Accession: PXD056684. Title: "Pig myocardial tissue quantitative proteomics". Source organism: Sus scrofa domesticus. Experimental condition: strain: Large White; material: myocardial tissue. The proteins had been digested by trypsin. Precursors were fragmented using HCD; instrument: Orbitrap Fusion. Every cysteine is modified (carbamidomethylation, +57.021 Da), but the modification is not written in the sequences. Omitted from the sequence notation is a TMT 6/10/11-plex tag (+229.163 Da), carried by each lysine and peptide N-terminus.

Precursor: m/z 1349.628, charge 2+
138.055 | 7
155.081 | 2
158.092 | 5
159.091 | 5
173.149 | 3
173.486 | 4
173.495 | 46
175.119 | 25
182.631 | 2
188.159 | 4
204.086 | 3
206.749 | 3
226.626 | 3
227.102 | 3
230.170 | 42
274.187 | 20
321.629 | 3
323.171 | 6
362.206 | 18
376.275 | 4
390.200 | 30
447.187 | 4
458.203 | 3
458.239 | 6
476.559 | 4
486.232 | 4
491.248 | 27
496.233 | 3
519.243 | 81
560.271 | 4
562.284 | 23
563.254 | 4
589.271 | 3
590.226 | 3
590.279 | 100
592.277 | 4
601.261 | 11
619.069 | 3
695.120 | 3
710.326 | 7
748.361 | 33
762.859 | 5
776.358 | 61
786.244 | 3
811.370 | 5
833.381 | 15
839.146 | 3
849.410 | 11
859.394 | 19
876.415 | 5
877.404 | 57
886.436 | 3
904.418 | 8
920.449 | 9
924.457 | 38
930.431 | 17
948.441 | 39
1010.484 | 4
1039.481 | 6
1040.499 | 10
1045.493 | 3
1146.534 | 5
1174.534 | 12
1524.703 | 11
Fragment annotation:
ion	m/z
internal PG	155.081
y(1)-NH3	158.092
Imm-W	159.091
y(1)	175.119
internal PE	227.102
whole tag	230.170
y(2)	274.187
internal PGPA	323.171
a(1)	362.206
b(1)	390.200
internal PAYD	447.187
internal PGPAY	486.232
a(2)	491.248
b(2)	519.243
internal PAYDL	560.271
a(3)	562.284
y(4)	563.254
b(3)	590.279
internal PGPAYD	601.261
y(5)	710.326
a(4)	748.361
y(13) 2+	762.859
b(4)	776.358
y(6)	811.370
a(5)	849.410
b(5)-H2O	859.394
b(5)	877.404
a(6)	920.449
y(7)	924.457
b(6)-H2O	930.431
b(6)	948.441
y(8)	1039.481
b(7)	1045.493
a(8)	1146.534
b(8)	1174.534
y(13)	1524.703
Likeliest peptide: CEAWTAPEPGPAYDLTFCEVR 99%
Chemical formula: C117[13C]4H177N28[15N]O37S2
Calculated mass: 2697.2406 Da
Matched intensity: 82%
Bonds covered: 15 of 20
Measured neutral mass: 2697.241 Da
Stretches of unproven order: P9-Y13, C18-E19